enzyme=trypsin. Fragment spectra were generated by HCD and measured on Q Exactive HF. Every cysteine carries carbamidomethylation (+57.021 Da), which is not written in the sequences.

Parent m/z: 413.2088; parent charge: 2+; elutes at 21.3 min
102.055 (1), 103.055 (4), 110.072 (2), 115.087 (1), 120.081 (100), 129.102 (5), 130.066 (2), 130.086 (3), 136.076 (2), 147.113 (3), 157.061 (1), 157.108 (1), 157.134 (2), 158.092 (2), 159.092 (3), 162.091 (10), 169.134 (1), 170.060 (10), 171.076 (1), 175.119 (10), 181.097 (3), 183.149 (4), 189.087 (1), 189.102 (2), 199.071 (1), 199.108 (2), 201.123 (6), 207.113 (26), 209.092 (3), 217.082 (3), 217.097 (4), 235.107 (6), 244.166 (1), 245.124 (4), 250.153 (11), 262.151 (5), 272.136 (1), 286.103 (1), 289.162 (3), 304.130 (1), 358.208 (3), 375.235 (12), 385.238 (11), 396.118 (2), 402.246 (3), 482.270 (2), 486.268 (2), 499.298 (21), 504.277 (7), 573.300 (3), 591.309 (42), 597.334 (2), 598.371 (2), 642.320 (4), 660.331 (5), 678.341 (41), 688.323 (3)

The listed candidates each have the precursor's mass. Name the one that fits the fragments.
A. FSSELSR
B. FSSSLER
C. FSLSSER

Option A.

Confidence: 0.99
Peaks accounted for: imm. E = 102.055; imm. F = 120.081; y1-H2O = 157.108; y1-NH3 = 158.092; y1 = 175.119; int(SE-CO) = 189.087; int(SE-H2O) = 199.071; int(LS) = 201.123; a2 = 207.113; int(SE) = 217.082; b2-H2O = 217.097; b2 = 235.107; y2-NH3 = 245.124; y2 = 262.151; b3-H2O = 304.130; y3-NH3 = 358.208; y3 = 375.235; y4-H2O = 486.268; y4 = 504.277; y5-H2O = 573.300; y5 = 591.309; y6-H2O = 660.331; y6 = 678.341